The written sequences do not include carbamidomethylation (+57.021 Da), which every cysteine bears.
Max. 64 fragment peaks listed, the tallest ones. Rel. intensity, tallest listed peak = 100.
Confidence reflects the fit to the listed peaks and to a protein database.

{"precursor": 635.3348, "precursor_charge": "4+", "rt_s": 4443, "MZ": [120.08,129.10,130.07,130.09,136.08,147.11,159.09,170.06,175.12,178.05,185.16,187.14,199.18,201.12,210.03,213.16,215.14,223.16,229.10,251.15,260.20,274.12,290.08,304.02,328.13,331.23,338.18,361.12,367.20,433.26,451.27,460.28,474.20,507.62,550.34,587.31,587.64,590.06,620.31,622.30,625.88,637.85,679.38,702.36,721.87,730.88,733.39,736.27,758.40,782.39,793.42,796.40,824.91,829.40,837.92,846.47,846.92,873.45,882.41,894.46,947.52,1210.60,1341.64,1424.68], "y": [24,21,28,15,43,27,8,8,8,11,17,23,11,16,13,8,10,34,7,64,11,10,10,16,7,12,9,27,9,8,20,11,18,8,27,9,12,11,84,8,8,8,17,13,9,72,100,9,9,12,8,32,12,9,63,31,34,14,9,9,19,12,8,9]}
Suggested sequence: HLSLVENPLRDEGMTLLCEALK [99%]
Modified residues: only the fixed ones
Formula: C109H184N30O35S2
Precursor mass error: +4.7 ppm
Bond coverage: 17 of 21
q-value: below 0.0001
Protein: NACHT, LRR and PYD domains-containing protein 9 (NLRP9, Q7RTR0)
Species: Homo sapiens
Measured neutral mass: 2537.310 Da
Labelled peaks:
733.39 → y6
620.31 → y5
730.88 → b13++
251.15 → b2
837.92 → b15-H2O++
223.16 → a2
846.92 → b15++
796.40 → b14++
846.47 → y7
147.11 → y1
550.34 → b5
361.12 → internal CEA
187.14 → internal TL-CO
129.10 → y1-H2O
451.27 → b4
947.52 → y8
474.20 → internal LCEA
185.16 → internal LV-CO
679.38 → b6
201.12 → internal LS
130.09 → y1-NH3
873.45 → y15++
702.36 → b12++
331.23 → y3
260.20 → y2
460.28 → y4
290.08 → internal CE
215.14 → internal TL
274.12 → internal LC
367.20 → y6++
894.46 → b16-H2O++
721.87 → b13-H2O++
338.18 → b3
213.16 → internal LV
433.26 → b4-H2O
637.85 → b11++
793.42 → b7

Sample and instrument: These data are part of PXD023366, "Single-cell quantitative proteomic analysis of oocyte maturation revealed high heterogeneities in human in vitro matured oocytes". The sample under study is from Homo sapiens. Recorded for this sample: material: oocyte (single cell); time: metaphase II; treatment: in vitro maturation. Protein cleavage by trypsin. Fragment spectra were generated by HCD and measured on Q Exactive HF.